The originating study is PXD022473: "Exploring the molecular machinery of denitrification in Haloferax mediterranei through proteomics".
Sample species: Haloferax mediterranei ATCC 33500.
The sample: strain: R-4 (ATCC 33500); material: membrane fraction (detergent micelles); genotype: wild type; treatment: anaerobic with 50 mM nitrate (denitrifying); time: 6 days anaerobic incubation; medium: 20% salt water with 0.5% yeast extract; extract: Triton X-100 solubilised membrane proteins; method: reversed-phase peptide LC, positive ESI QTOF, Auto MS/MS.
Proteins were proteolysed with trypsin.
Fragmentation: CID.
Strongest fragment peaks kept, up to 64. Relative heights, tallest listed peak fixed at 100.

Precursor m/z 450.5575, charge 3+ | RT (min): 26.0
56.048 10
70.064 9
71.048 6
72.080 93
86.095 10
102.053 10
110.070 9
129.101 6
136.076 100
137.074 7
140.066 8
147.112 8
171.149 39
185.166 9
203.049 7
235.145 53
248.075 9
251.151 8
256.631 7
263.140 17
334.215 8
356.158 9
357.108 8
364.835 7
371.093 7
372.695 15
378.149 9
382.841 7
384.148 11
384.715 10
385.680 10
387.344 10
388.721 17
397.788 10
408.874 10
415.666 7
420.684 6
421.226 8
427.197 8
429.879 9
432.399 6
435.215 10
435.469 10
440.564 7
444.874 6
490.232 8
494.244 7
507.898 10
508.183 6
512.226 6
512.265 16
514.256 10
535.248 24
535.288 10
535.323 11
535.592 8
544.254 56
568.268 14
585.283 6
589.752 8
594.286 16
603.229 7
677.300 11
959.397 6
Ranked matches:
  YVC[Carbamidomethyl]SPHAALGM[Oxidation]K [65%]
Labelled peaks: 70.064 [imm P]; 72.080 [imm V]; 86.095 [imm L/I]; 110.070 [imm H]; 129.101 [y1-H2O]; 136.076 [imm Y]; 147.112 [y1]; 235.145 [a2]; 263.140 [b2]; 444.874 [precursor-NH3^3]; 535.248 [y10-H2O^2]; 535.288 [y5]; 544.254 [y10^2]; 585.283 [y11-NH3^2]